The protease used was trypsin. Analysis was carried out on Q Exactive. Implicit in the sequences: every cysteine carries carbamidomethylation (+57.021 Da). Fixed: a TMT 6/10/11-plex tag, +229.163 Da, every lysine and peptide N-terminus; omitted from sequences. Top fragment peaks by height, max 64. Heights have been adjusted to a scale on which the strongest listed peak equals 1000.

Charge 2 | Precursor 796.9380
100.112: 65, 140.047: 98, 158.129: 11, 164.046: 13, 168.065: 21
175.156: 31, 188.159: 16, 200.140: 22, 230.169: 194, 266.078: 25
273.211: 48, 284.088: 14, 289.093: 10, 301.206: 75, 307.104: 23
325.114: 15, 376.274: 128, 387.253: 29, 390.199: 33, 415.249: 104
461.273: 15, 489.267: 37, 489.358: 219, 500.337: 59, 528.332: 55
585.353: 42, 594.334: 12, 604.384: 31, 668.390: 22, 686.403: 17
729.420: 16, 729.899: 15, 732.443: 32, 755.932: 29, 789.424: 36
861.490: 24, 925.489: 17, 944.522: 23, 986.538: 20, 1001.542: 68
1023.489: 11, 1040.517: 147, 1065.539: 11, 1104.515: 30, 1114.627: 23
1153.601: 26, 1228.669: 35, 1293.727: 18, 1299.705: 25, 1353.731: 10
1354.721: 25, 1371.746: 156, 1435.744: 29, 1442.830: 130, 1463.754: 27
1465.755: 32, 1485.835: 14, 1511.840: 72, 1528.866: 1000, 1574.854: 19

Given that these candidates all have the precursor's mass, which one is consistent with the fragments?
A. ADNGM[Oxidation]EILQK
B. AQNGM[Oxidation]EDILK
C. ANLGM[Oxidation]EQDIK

Answer: C
Matching the b and y ions to the spectrum gives 2 for A, 4 for B and 11 for C.

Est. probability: 0.99
Annotation:
376.274  y1
489.358  y2
604.384  y3
732.443  y4
861.490  y5
1065.539  y7
301.206  b1
415.249  b2
528.332  b3
585.353  b4
1104.515  b8
944.522  y6-CH4SO
1001.542  y7-CH4SO
1114.627  y8-CH4SO
1228.669  y9-CH4SO
668.390  b5-CH4SO
925.489  b7-CH4SO
1040.517  b8-CH4SO
1153.601  b9-CH4SO
273.211  a1
387.253  a2
500.337  a3
230.169  tag ion